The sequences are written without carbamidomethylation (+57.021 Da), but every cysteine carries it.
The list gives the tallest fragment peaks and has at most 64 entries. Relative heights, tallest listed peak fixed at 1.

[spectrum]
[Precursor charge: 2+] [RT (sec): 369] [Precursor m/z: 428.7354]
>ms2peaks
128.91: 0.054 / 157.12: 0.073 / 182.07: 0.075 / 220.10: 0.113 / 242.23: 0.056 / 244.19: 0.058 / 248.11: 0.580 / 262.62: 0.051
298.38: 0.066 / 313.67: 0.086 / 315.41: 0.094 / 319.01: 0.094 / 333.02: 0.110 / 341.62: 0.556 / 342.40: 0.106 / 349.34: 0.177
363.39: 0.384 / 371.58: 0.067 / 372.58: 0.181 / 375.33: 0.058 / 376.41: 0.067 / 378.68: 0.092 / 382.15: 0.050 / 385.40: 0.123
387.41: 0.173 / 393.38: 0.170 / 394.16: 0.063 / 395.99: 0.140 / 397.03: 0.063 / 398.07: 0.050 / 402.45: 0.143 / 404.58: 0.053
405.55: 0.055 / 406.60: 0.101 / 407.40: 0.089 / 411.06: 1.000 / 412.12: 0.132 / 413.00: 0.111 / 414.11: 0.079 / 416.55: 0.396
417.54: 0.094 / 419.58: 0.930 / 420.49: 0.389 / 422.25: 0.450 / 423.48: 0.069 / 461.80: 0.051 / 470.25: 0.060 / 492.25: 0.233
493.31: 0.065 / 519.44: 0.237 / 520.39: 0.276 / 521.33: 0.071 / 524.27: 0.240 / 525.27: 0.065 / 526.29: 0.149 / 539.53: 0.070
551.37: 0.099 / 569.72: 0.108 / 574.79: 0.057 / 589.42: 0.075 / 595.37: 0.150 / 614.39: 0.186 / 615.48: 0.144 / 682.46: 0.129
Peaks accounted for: b2-H2O at 157.12, b3-H2O at 244.19, y5^2 at 298.38, b4 or y6-H2O^2 at 333.02, y6^2 at 341.62, b7^2 at 363.39, y7^2 at 385.40, y3 at 387.41, p-H2O^2 at 419.58, b5 at 470.25, y4 at 524.27, y4 M+1 at 525.27, y5 at 595.37, y6 at 682.46
Assignment: SSSAHRVL (confidence 0.99)
Modifications: none
Molecular formula: C35H61N13O12
Theoretical neutral mass: 855.4563 Da
Matched intensity: 29%
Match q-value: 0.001
Protein match: Netrin-G2 (NTNG2, Q96CW9)
Location: 187-194
Measured neutral mass: 855.456 Da
Cleavage: one end was not made by the enzyme

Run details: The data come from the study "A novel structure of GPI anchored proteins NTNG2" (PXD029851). Source organism: Homo sapiens. HA-NTNG2 expressed in Expi293F cells, released by PI-PLC, affinity-purified, SDS-PAGE, in-gel chymotrypsin digestion; nano reversed-phase C18 LC-MS/MS on LTQ Orbitrap Velos. The peptides result from digestion with chymotrypsin. Acquisition was done on LTQ Orbitrap Velos. The fragment scans are low resolution (about ±0.5 m/z).